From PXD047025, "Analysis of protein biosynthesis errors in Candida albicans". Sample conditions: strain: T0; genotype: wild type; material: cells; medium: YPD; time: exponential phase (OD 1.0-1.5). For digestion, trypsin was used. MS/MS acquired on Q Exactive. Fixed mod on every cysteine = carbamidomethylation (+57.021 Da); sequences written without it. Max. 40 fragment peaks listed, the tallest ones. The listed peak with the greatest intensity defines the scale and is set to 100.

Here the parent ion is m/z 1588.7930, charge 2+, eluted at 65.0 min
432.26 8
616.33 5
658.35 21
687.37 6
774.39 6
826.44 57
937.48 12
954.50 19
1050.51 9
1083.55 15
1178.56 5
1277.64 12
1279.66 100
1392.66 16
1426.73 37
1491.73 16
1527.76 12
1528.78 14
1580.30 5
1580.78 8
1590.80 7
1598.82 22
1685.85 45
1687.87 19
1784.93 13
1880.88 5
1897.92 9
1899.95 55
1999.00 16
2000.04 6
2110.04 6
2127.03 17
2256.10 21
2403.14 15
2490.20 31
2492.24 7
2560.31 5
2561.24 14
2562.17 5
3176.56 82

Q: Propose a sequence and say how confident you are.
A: TKASEVASFEQVDVSATFPVEQPAPESGLR
Match probability: 0.99
Also possible: none in contention

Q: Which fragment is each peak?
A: [(432.26, "y4"), (616.33, "b6"), (658.35, "y6"), (687.37, "b7"), (774.39, "b8"), (826.44, "y8"), (937.48, "y9-NH3"), (954.50, "y9"), (1050.51, "b10"), (1083.55, "y10"), (1178.56, "b11"), (1277.64, "b12"), (1279.66, "y12"), (1392.66, "b13"), (1426.73, "y13"), (1491.73, "b14"), (1527.76, "y14"), (1580.30, "p-NH3(2+)"), (1580.78, "y15-H2O"), (1598.82, "y15"), (1685.85, "y16"), (1784.93, "y17"), (1880.88, "b18-NH3"), (1897.92, "b18"), (1899.95, "y18"), (1999.00, "y19"), (2110.04, "y20-NH3"), (2127.03, "y20"), (2256.10, "y21"), (2403.14, "y22"), (2490.20, "y23"), (2561.24, "y24"), (3176.56, "p")]

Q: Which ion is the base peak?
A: m/z 1279.66, ion y12, the last 12 residues (PVEQPAPESGLR), charge 1+.